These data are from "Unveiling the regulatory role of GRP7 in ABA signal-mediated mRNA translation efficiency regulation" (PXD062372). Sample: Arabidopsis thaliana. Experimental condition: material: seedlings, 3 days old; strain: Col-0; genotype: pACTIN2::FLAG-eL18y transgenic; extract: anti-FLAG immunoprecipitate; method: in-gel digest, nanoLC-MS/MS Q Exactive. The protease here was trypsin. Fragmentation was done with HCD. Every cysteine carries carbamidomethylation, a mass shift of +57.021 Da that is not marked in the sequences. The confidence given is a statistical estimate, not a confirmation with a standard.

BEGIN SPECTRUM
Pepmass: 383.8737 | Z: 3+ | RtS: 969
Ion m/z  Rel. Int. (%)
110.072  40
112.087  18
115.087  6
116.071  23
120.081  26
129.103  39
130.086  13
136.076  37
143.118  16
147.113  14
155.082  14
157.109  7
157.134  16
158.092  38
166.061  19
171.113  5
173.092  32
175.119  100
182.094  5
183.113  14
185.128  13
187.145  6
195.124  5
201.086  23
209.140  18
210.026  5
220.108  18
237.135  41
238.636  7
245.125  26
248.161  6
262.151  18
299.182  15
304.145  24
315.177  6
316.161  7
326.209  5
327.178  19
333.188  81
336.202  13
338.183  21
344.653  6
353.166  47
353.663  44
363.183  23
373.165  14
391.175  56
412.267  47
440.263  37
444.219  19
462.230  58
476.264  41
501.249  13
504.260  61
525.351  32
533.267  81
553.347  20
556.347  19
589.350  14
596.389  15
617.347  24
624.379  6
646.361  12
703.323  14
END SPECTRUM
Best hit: RM(ox)SLLAEASR
Probability correct: 99%
Modified residues: oxidation on M2 | Calculated mass: 1148.5972 Da | Precursor error: +1.8 ppm | Backbone bonds with an ion: 8 of 9 | Precursor neutral mass: 1148.599 Da
Labelled peaks: y1 (175.119) | y2 (262.151) | y3 (333.188) | y4 (462.230) | y5 (533.267) | b2 (304.145) | b3 (391.175) | b4 (504.260) | b5 (617.347) | y1-H2O (157.109) | y1-NH3 (158.092) | y2-NH3 (245.125) | y3-H2O (315.177) | y3-NH3 (316.161) | y4-H2O (444.219) | b3-CH4SO (327.178) | b3-H2O (373.165) | b4-CH4SO (440.263) | b5-CH4SO (553.347) | b6-CH4SO (624.379) | a3 (363.183) | a4 (476.264) | a5 (589.350) | internal LA-CO (157.134) | internal AE-CO (173.092) | internal LA (185.128) | internal AE (201.086) | R-NH3 immonium (112.087)